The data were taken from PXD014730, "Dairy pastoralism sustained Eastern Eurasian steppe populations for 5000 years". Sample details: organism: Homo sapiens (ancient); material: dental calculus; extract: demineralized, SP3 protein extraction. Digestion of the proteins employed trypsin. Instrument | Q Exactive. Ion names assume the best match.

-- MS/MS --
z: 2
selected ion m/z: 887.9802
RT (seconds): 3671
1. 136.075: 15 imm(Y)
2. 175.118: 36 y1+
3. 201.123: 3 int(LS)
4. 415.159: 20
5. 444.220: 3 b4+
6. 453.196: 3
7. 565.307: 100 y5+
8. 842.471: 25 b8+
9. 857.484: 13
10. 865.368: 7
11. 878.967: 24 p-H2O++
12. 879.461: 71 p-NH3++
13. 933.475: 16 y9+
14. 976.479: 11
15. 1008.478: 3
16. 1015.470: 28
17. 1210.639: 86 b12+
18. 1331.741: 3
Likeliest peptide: RTGEVLSVPVGDGYLGR
Certainty: probable
Elemental formula: C77H127N23O25
Monoisotopic mass: 1773.9373 Da
Share of listed intensity explained: 81%
Order not fixed by the main ion series: R1-E4, V5-V8, P9-D12, G13-G16